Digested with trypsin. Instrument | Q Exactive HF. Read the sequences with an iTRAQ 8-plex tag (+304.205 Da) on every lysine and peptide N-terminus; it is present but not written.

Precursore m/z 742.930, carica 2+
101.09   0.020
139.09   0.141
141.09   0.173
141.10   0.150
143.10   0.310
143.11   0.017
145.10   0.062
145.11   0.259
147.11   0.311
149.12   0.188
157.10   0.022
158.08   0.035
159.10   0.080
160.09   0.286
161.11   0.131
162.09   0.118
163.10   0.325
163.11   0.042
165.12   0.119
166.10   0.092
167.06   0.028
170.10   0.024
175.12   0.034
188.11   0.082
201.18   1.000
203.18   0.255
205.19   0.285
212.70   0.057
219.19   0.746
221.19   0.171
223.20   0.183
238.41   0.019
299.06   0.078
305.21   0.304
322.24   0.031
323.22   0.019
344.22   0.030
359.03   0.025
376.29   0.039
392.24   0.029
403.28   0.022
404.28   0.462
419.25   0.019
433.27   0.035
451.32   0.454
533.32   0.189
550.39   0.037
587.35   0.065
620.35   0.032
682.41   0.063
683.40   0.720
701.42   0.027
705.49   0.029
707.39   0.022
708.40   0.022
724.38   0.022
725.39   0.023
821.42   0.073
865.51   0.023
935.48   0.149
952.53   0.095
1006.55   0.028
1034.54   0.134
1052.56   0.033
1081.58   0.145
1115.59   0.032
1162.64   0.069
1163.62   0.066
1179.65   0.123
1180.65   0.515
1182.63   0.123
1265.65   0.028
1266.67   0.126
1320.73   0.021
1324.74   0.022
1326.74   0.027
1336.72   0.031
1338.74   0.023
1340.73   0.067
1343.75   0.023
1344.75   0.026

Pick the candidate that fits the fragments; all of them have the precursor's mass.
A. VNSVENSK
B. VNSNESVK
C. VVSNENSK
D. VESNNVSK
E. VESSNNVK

Chosen: E (VESSNNVK). Series b and y, matched ions: 4 for A, 6 for B, 4 for C, 8 for D and 12 for E.

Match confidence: 0.99
Assignments: {"cleaved tag": 305.21, "a1": 376.29, "b1": 404.28, "y1": 451.32, "b2": 533.32, "y2": 550.39, "b3": 620.35, "b4": 707.39, "b5": 821.42, "y5": 865.51, "b6": 935.48, "y6": 952.53, "a7": 1006.55, "b7": 1034.54, "y7": 1081.58}